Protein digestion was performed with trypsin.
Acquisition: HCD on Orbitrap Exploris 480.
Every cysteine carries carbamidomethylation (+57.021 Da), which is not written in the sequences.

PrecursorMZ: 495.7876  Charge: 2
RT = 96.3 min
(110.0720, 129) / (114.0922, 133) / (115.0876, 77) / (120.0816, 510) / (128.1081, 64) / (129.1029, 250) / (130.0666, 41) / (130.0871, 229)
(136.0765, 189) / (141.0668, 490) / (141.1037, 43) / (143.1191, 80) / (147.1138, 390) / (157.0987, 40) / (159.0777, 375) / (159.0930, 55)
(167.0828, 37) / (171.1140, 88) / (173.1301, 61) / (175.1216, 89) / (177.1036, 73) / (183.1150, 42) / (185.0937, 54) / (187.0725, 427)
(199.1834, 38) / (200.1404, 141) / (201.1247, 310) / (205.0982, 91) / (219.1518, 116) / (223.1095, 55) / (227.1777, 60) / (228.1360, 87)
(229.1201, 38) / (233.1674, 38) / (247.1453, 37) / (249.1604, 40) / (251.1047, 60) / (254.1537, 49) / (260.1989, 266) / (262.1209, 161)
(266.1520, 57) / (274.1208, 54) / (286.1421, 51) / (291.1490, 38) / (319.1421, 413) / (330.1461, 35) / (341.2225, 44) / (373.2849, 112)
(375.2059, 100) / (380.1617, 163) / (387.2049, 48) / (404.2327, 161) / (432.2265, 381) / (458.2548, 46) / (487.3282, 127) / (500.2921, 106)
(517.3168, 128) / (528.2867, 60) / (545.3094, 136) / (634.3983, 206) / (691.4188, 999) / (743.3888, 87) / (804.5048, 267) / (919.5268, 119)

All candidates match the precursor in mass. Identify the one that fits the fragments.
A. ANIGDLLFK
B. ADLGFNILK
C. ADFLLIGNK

B
In terms of matched b and y ions, the counts are 2 for A, 9 for B and 4 for C.

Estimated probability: 99%
Identified fragments: 120.0816 immonium F, 129.1029 y1-H2O+, 130.0871 y1-NH3+, 143.1191 LG-CO internal, 147.1138 y1+, 159.0777 a2+, 171.1140 LG internal, 177.1036 GF-CO internal, 187.0725 b2+, 199.1834 IL-CO internal, 200.1404 NI-CO internal, 201.1247 DL-CO internal, 205.0982 GF internal, 227.1777 IL internal, 228.1360 NI internal, 229.1201 DL internal, 260.1989 y2+, 262.1209 FN internal, 286.1421 DLG internal, 319.1421 GFN internal, 341.2225 NIL internal, 373.2849 y3+, 375.2059 FNI internal, 432.2265 LGFN internal, 487.3282 y4+, 634.3983 y5+, 691.4188 y6+, 804.5048 y7+, 919.5268 y8+